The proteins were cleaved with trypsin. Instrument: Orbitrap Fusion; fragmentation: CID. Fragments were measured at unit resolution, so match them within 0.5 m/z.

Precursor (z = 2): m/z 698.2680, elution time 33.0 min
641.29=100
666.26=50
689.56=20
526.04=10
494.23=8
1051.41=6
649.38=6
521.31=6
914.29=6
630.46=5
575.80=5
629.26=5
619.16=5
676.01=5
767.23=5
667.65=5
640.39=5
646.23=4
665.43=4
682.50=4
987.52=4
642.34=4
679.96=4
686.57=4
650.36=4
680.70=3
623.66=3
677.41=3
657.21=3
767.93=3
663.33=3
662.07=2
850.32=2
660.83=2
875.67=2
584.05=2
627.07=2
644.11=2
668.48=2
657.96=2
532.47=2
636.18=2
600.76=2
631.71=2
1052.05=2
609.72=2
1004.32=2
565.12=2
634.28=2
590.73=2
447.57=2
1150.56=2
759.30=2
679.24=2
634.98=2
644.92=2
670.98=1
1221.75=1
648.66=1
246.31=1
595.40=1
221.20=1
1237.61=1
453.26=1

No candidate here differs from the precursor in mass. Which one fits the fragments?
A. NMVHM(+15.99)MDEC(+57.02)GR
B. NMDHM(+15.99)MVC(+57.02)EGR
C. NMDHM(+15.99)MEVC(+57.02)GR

Answer: A

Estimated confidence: 98%
Annotation: 641.29 [y10^2+] | 689.56 [precursor-H2O^2+] | 526.04 [y8^2+] | 1051.41 [y8] | 521.31 [y4] | 914.29 [y7] | 575.80 [y9^2+] | 629.26 [b5] | 619.16 [y5-NH3] | 767.23 [y6]